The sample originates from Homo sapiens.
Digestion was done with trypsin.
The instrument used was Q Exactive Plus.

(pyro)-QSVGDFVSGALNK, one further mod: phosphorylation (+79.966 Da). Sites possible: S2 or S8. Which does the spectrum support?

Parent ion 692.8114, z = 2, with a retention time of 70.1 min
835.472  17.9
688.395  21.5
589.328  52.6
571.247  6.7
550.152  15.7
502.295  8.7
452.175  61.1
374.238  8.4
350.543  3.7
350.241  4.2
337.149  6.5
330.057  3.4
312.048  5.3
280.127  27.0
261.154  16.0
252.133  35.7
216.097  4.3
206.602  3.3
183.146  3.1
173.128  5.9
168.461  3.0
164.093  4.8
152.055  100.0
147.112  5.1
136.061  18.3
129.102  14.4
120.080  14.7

The site that agrees with b5 at 550.152, y6 at 589.328 and y7 at 688.395 is S2 and not S8. site: S2 | peptide: (pyro)-QS(ph)VGDFVSGALNK.

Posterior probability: 0.99
Explained peaks:
* 120.080 = imm. F
* 129.102 = y1-H2O
* 147.112 = y1
* 216.097 = internal SGA
* 261.154 = y2
* 280.127 = b3-H3PO4
* 337.149 = b4-H3PO4
* 374.238 = y3
* 452.175 = b5-H3PO4
* 502.295 = y5
* 550.152 = b5
* 589.328 = y6
* 688.395 = y7